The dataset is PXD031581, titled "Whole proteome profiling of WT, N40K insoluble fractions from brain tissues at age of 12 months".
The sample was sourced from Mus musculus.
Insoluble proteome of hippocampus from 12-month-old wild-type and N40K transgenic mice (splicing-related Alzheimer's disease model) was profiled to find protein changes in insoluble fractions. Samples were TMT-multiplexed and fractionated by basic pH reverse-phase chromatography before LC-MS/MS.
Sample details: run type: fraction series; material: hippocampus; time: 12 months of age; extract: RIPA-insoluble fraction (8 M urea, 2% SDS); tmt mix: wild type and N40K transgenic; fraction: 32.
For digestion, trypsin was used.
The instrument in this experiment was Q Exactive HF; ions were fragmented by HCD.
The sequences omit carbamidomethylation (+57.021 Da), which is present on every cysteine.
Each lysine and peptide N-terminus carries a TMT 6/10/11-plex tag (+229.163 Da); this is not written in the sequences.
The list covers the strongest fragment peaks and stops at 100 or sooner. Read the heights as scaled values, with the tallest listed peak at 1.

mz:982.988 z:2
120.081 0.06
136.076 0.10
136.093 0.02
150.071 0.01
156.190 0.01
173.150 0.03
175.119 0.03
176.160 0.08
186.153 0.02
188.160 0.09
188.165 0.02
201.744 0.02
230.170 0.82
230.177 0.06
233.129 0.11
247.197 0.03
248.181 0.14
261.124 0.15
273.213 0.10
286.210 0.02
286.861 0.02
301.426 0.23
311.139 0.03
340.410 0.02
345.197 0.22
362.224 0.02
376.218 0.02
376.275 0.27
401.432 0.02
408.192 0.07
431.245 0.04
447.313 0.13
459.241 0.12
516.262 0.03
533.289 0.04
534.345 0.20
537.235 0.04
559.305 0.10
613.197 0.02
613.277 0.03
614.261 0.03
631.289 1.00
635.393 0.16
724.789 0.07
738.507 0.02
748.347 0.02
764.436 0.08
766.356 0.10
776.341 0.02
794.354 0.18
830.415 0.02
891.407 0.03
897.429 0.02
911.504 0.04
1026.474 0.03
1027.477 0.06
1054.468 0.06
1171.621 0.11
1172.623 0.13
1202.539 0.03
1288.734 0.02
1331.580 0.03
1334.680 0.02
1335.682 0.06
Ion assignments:
376.275	y1 +K
447.313	y2 +A
534.345	y3 +S
635.393	y4 +T
764.436	y5 +E
911.504	y6 +F
1171.621	y8 +PY
1334.680	y9 +Y
345.197	b1 +D
459.241	b2 +N
516.262	b3 +G
631.289	b4 +D
794.354	b5 +Y
891.407	b6 +P
1054.468	b7 +Y
613.277	b4-H2O
614.261	b4-NH3
776.341	b5-H2O
431.245	a2
766.356	a5
1026.474	a7
233.129	internal-YP-CO
261.124	internal-YP
311.139	internal-YF
408.192	internal-PYF
537.235	internal-PYFE
120.081	imm. F
136.076	imm. Y
230.170	cleaved tag
1172.623	y8 M+1
Best candidate: DNGDYPYFETSAK (very strong, 99%)
Mods: only the fixed ones
Theoretical neutral mass: 1963.9569 Da
Intensity explained: 75%
Precursor neutral mass: 1963.961 Da
Order not shown by the fragments: none